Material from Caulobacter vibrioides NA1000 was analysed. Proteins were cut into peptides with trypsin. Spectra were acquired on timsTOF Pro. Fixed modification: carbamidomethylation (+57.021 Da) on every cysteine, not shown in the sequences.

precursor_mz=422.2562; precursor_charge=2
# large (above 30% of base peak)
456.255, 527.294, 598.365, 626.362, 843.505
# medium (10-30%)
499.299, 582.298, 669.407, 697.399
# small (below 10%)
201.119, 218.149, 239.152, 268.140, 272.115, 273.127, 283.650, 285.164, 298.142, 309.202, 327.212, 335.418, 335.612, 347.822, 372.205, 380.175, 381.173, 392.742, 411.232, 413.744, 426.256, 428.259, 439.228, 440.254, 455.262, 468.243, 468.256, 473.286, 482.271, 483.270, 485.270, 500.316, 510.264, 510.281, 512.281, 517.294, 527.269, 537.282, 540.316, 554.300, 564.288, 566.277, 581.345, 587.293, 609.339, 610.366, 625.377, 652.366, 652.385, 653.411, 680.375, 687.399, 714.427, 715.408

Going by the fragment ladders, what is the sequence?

For the precursor at m/z 422.2562 in charge state 2+, the neutral mass is 842.498 Da.

Starting from water plus a proton (19.018), the y series reads from the C-terminus:
y2 218.149: +199.131 = a gap (could be A + K, in either order)
y(n) 517.294: +299.145 = a gap (could be L/I + W, in either order)
y(n) 687.399: +170.105 = a gap (could be A + V, or G + L/I, in either order)
From the last y ion to the whole peptide (MH+): 156.11 = R

b ions: N-terminus first, starting mass one proton (1.007):
b(n) 327.212: +326.205 = a stretch that the mass alone does not identify
b(n) 456.255: +129.043 = E
b(n) 527.294: +71.039 = A
b(n) 626.362: +99.068 = V
b(n) 697.399: +71.037 = A
(MH+ - H2O) less the final b ion: 128.10 = K

What the steps support is R[gap 170.105]EAVAK; they leave the rest open.

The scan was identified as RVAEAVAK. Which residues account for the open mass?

- VA: calculated 170.106, observed 170.105
Total: 842.497 Da calculated, 842.498 Da from the precursor.

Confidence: secure
Fragment assignments:
- b5, 527.294
- a6, 598.365
- b6, 626.362
- b4, 456.255
- precursor, 843.505
- b7, 697.399
- a7, 669.407
- a5, 499.299
- b4-NH3, 439.228
- b5-NH3, 510.264
- a4, 428.259
- b6-NH3, 609.339
- b3, 327.212
- y2, 218.149
- b7-NH3, 680.375
- b2-NH3, 239.152
- b3-H2O, 309.202
- y7, 687.399
- y5, 517.294
- precursor-NH3 2+, 413.744